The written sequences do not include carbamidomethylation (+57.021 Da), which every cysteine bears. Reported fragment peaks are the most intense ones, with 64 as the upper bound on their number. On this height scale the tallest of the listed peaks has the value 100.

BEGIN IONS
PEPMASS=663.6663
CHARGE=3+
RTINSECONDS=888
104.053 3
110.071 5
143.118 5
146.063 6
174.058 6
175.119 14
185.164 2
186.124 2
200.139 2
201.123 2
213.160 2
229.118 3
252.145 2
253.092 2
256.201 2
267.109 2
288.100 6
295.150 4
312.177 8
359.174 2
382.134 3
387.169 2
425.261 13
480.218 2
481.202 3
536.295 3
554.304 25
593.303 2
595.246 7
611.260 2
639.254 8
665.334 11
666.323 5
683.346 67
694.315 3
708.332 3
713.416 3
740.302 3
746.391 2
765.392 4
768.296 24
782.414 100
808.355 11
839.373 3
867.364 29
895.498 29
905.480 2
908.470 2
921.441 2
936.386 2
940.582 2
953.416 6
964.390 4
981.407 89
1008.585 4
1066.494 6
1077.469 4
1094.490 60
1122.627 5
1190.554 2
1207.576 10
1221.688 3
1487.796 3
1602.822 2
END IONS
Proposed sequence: (ac)-MNVDHEVNLLVEEIHR 99%
Formula: C85H137N25O28S
Calculated monoisotopic mass: 1987.9786 Da
Share of listed intensity explained: 92%
Bonds covered: 15 of 15
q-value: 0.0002
Observed mass: 1987.977 Da
Interpreted peaks: y6 (782.414) | b8 (981.407) | y5 (683.346) | b9 (1094.490) | b7 (867.364) | y7 (895.498) | y4 (554.304) | b6 (768.296) | y1 (175.119) | y3 (425.261) | y5-H2O (665.334) | b10 (1207.576) | y2 (312.177) | b5 (639.254) | b2 (288.100) | b1 (174.058) | a9 (1066.494) | a8 (953.416) | a1 (146.063) | H immonium (110.071) | y9 (1122.627) | y5-NH3 (666.323) | y8 (1008.585) | b9-NH3 (1077.469) | b8-NH3 (964.390) | y6-NH3 (765.392) | y2-NH3 (295.150) | y10 (1221.688) | M immonium (104.053) | VDHE internal (481.202) | y12 (1487.796) | y4-H2O (536.295) | a7 (839.373) | a6 (740.302) | DHE internal (382.134) | EV internal (229.118) | b3 (387.169) | LV-CO internal (185.164) | EV-CO internal (201.123) | DH internal (253.092) | HEVN internal (480.218) | y13 (1602.822) | b10-NH3 (1190.554) | a5 (611.260) | y15²⁺ (908.470) | HE internal (267.109) | a3 (359.174) | LV internal (213.160)

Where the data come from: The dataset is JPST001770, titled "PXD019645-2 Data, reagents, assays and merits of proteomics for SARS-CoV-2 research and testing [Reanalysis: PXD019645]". Enzyme used for proteolysis: trypsin. These spectra were measured on Orbitrap Fusion Lumos.